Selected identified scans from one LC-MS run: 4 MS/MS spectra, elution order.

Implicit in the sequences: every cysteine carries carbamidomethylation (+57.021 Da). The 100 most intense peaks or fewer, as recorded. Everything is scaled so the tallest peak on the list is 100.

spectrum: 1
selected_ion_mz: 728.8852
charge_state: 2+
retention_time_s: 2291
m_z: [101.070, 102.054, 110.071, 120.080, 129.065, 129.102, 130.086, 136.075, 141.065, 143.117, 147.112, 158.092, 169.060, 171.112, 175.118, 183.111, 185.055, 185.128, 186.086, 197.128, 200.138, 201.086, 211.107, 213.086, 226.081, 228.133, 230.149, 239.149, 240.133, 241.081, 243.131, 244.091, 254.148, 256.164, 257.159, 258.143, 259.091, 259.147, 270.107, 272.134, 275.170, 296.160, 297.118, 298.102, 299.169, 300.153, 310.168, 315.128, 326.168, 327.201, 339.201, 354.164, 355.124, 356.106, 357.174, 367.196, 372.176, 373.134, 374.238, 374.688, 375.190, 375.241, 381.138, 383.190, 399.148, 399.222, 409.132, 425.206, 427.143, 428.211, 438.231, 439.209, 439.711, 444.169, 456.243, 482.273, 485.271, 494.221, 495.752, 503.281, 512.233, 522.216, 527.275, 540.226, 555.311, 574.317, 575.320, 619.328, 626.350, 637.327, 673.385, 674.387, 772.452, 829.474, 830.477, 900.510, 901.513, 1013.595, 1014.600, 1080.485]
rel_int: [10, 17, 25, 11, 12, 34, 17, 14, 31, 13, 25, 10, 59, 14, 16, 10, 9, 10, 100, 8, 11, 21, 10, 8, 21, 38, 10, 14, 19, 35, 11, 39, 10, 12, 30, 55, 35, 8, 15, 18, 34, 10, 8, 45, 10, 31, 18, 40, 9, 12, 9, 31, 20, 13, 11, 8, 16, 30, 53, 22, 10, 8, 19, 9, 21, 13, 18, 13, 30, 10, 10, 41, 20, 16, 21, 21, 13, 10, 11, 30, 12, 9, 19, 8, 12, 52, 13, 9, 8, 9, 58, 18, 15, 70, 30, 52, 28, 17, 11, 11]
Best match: ANEELAGVVAEVQK (confidence 99%)
Precursor error: -0.7 ppm
Explained intensity: 59%
Backbone bonds with an ion: 12 of 13
Neutral mass: 1455.756 Da
Residues whose order the peaks leave open: A1-N2
Fragment matches:
mz,ion
186.086,b2
829.474,y8
169.060,b2-NH3
673.385,y6
258.143,y2-NH3
374.238,y3
574.317,y5
900.510,y9
298.102,b3-NH3
315.128,b3
228.133,internal AGV
129.102,y1-H2O
275.170,y2
354.164,internal EEL-H2O
300.153,internal VAE
373.134,internal NEE
427.143,b4-NH3
257.159,y2-H2O
503.281,y4
830.477,y8 13C
901.513,y9 13C
147.112,y1
355.124,internal NEE-H2O
674.387,y6 13C
1013.595,y10
102.054,E immonium
130.086,y1-NH3
372.176,internal EEL
444.169,b4
772.452,y7
575.320,y5 13C
399.222,internal VVAE
485.271,y4-H2O
327.201,internal AGVV
256.164,internal GVV
1014.600,y10 13C
357.174,internal EVQ
428.211,internal AEVQ
158.092,a2
101.070,Q immonium
259.147,y2-NH3 13C
297.118,b3-H2O
540.226,b5-NH3
375.241,y3 13C

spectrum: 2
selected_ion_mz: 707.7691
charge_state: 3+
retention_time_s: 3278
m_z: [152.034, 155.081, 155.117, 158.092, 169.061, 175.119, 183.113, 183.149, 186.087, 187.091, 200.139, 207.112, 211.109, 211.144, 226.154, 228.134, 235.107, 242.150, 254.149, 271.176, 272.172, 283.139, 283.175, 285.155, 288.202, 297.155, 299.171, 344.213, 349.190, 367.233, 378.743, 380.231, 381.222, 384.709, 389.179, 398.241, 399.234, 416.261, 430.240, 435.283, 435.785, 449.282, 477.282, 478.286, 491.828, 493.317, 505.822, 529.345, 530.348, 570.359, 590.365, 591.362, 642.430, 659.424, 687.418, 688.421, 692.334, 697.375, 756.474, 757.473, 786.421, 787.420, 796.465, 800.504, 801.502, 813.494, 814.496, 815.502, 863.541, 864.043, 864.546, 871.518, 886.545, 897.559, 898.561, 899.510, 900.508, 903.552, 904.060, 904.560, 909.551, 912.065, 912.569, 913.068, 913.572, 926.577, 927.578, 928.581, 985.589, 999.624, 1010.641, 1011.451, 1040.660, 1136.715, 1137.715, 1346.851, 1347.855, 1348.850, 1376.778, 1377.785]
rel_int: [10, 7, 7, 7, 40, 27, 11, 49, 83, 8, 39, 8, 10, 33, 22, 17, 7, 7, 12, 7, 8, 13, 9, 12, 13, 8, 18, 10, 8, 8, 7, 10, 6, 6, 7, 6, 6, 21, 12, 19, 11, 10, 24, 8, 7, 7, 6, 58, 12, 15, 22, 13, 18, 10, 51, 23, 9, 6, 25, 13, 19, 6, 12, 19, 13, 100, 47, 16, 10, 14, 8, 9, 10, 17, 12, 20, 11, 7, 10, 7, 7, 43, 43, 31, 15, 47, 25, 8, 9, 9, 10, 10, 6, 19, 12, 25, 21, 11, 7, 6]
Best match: GQLPPGPKPLPILGNLLQLR (confidence 99%)
Precursor error: +1.0 ppm
Explained intensity: 69%
Backbone bonds with an ion: 13 of 19
Neutral mass: 2120.285 Da
Residues whose order the peaks leave open: G1-Q2, P5-K8, P9-L10, P11-I12
Fragment matches:
mz,ion
813.494,y7
186.087,b2
529.345,y4
183.149,internal LP-CO
926.577,y8
814.496,y7 13C
912.569,y17++ 13C
912.065,y17++
169.061,b2-NH3
200.139,internal NL-CO
211.144,internal LP
913.068,y17++ 13C2
175.119,y1
1346.851,y12
756.474,y6
927.578,y8 13C
477.282,internal PPGPK
226.154,internal PK
590.365,internal PGPKPL
416.261,y3
1347.855,y12 13C
1136.715,y10
299.171,b3
642.430,y5
228.134,internal NL
815.502,y7 13C2
913.572,y17++ 13C3
864.043,y16++ 13C
288.202,y2
757.473,y6 13C
530.348,y4 13C
796.465,y7-NH3
1137.715,y10 13C
285.155,internal LGN
1348.850,y12 13C2
380.231,internal PGPK
863.541,y16++
904.060,y17-NH3++ 13C
283.175,internal GPK
985.589,b10
864.546,y16++ 13C2
478.286,internal PPGPK 13C
928.581,y8 13C2
187.091,b2 13C
158.092,a2
378.743,y6++
903.552,y17-NH3++
271.176,a3
904.560,y17-NH3++ 13C2
909.551,y8-NH3
242.150,internal QL
155.081,internal PG
398.241,internal ILGN
399.234,y3-NH3

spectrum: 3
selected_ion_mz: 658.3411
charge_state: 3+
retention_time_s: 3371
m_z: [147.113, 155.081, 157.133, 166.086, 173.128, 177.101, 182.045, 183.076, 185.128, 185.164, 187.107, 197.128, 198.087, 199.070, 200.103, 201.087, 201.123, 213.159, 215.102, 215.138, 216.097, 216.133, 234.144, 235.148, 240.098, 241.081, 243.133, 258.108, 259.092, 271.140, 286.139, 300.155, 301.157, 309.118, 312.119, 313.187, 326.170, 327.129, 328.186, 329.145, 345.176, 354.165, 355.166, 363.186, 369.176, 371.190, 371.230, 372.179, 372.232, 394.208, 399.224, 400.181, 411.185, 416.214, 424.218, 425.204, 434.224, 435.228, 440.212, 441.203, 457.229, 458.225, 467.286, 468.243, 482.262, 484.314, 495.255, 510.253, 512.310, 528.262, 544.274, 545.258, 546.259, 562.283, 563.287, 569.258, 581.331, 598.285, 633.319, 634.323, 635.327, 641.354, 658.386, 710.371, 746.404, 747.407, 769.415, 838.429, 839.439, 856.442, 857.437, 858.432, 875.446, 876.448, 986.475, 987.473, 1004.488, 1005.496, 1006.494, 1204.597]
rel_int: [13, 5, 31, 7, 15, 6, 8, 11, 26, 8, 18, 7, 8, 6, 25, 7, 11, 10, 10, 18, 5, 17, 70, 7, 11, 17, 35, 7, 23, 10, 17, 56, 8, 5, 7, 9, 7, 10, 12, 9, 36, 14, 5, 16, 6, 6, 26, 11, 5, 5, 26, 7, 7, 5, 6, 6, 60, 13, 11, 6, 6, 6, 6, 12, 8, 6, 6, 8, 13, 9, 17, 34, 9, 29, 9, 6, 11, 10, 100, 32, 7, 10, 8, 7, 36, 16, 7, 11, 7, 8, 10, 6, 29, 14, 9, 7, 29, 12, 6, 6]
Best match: LADVLEQSLEELAQAESK (confidence 99%)
Precursor error: +0.7 ppm
Explained intensity: 85%
Backbone bonds with an ion: 16 of 17
Neutral mass: 1972.001 Da
Residues whose order the peaks leave open: L1-A2
Fragment matches:
mz,ion
633.319,y6
234.144,y2
434.224,y4
300.155,b3
345.176,y3-H2O
746.404,y7
243.133,internal LE
545.258,y5-NH3
634.323,y6 13C
157.133,a2
562.283,y5
1004.488,y9
875.446,y8
399.224,b4
185.128,b2
371.230,a4
200.103,internal AQ
259.092,internal EE
215.138,internal LE-CO
187.107,internal DV-CO
286.139,internal ADV
241.081,internal EE-H2O
216.133,y2-H2O
544.274,y5-H2O
363.186,y3
747.407,y7 13C
173.128,internal SL-CO
876.448,y8 13C
354.165,internal LEE-H2O
512.310,b5
147.113,y1
435.228,y4 13C
328.186,internal DVL
1005.496,y9 13C
372.179,internal LEE
183.076,internal AE-H2O
240.098,internal EQ-H2O
838.429,b8-H2O
201.123,internal SL
641.354,b6
213.159,internal VL
271.140,internal AQA
215.102,internal DV
857.437,y8-H2O
563.287,y5 13C
986.475,y9-H2O
313.187,internal LAQ
329.145,internal QAE
546.259,y5-NH3 13C
856.442,b8
301.157,b3 13C
198.087,internal QS-H2O
185.164,internal VL-CO
258.108,internal EQ
400.181,internal AQAE
839.439,b8-H2O 13C
201.087,internal AE
987.473,y9-H2O 13C
635.327,y6 13C2
235.148,y2 13C
769.415,b7
457.229,internal DVLE
458.225,internal LEQS
1204.597,y11
371.190,internal LEQ
1006.494,y9 13C2
484.314,a5
216.097,internal QS
355.166,internal LEE-H2O 13C
416.214,y4-H2O
372.232,a4 13C

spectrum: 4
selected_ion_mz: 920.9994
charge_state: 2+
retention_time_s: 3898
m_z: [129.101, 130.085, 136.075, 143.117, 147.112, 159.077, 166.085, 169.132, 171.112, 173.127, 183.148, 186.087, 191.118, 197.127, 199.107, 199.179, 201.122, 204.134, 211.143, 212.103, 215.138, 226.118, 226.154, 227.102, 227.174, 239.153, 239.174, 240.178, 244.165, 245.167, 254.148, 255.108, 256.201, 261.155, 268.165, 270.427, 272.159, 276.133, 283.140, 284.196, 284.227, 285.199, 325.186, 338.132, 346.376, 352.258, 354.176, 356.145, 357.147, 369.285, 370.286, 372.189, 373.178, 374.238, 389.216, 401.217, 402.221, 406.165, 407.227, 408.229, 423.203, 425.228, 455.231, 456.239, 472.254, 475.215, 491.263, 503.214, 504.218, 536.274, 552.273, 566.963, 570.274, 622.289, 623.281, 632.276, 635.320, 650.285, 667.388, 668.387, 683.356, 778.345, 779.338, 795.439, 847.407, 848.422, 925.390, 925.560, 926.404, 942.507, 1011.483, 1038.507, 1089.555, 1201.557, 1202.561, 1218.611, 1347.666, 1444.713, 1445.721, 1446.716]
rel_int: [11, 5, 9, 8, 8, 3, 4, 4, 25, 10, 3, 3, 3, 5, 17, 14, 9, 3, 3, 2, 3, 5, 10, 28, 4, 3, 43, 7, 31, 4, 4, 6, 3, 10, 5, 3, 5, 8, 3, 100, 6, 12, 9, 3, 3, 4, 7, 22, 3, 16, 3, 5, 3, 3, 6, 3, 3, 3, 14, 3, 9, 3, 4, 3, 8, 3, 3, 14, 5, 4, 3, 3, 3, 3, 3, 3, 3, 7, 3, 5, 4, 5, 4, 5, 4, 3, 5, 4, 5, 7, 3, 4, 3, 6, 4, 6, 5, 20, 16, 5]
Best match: LGLIPEEFFQFLYPK (confidence 99%)
Precursor error: +1.7 ppm
Explained intensity: 49%
Backbone bonds with an ion: 10 of 14
Neutral mass: 1839.984 Da
Residues whose order the peaks leave open: L1-G2, E7-F8, Q10-L12
Fragment matches:
mz,ion
284.196,b3
244.165,y2
171.112,b2
356.145,internal PEE
1444.713,y11
1445.721,y11 13C
407.227,y3
503.214,internal PEEF
285.199,b3 13C
129.101,y1-H2O
226.154,y2-H2O
423.203,internal FFQ
136.075,Y immonium
147.112,y1
143.117,a2
942.507,y7
650.285,internal PEEFF
1218.611,y9
389.216,y3-H2O
795.439,y6
1446.716,y11 13C2
130.085,y1-NH3
504.218,internal PEEF 13C
1347.666,y10
245.167,y2 13C
256.201,a3
570.274,internal FFQF
408.229,y3 13C
338.132,internal PEE-H2O
357.147,internal PEE 13C

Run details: Sample conditions: genotype: wild type. Proteolysis: trypsin. Method used for fragmentation: HCD.